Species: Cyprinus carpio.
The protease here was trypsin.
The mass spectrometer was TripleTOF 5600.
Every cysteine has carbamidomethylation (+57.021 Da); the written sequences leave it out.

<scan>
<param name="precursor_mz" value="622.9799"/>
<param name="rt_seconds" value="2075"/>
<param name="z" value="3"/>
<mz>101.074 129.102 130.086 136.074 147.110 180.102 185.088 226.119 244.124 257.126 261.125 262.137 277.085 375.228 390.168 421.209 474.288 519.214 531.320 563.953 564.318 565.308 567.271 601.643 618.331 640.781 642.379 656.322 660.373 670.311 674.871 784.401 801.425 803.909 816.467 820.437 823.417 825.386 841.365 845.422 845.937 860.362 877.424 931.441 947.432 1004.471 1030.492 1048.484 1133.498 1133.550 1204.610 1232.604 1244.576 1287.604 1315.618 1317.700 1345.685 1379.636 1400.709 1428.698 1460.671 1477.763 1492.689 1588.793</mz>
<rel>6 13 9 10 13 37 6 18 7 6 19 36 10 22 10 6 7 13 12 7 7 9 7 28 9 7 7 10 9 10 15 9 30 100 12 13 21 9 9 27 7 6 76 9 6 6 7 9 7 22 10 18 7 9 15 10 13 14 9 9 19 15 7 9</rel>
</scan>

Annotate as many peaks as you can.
{"147.11": "y1", "262.14": "y2", "375.23": "y3", "474.29": "y4", "531.32": "y5", "823.42": "y7", "618.33": "y10(2+)", "674.87": "y11(2+)", "1477.76": "y12", "803.91": "y13(2+)", "877.42": "y14(2+)", "261.13": "b2", "390.17": "b3", "519.21": "b4", "1492.69": "b12", "129.10": "y1-18", "130.09": "y1-17", "244.12": "y2-18", "845.42": "y14-64(2+)", "1588.79": "b13-17", "601.64": "parent-64(3+)", "257.13": "QQ internal", "277.09": "M[Oxidation]E internal", "136.07": "imm Y"}

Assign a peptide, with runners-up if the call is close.
IM[Oxidation]EEIRQQYEGVIDK, high